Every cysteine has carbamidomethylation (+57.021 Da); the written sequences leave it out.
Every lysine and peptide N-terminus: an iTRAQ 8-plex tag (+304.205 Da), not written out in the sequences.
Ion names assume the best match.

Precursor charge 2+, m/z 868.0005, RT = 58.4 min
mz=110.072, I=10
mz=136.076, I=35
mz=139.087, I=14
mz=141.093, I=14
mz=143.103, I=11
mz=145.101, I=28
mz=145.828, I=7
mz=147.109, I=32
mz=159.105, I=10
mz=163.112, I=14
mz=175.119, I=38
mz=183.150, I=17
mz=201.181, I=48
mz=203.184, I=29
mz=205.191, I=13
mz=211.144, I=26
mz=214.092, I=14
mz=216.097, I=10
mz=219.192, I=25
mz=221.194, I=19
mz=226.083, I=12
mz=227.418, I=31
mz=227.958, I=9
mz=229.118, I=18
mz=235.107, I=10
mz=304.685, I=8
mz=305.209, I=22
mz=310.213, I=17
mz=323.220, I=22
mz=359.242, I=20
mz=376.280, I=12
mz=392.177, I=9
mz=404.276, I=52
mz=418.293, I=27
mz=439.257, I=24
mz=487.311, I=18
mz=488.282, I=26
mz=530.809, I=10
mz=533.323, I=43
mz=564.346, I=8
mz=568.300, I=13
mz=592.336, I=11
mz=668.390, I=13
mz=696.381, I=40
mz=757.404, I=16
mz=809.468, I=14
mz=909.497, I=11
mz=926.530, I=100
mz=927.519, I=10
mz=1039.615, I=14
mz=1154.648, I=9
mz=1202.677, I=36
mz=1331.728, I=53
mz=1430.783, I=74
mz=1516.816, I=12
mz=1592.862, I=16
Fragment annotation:
| m/z | ion |
|---|---|
| 175.119 | y1 |
| 359.242 | y3 |
| 488.282 | y4 |
| 926.530 | y8 |
| 1039.615 | y9 |
| 1202.677 | y10 |
| 1331.728 | y11 |
| 533.323 | b2 |
| 696.381 | b3 |
| 809.468 | b4 |
| 909.497 | y8-NH3 |
| 668.390 | a3 |
| 183.150 | int(IP-CO) |
| 211.144 | int(IP) |
| 229.118 | int(VE) |
| 310.213 | int(PLV) |
| 439.257 | int(PLVE) |
| 568.300 | int(PLVEE) |
| 136.076 | Y immonium |
Assignment: VEYIPLVEEALR - 99%
Mods: only the fixed ones | Elemental formula: C73[13C]7H131N18[15N]O23 | Mass error: -0.3 ppm | Intensity explained: 44% | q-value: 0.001 | Precursor neutral mass: 1733.986 Da

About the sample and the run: Species of origin: Capra hircus. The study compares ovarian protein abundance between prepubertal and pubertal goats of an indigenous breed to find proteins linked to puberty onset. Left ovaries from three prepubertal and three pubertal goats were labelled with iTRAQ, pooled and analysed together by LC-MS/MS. Experimental condition: strain: Anhui white goat; material: ovary; itraq mix: prepubertal and pubertal ovaries. Digestion was done with trypsin. Instrument = Q Exactive HF.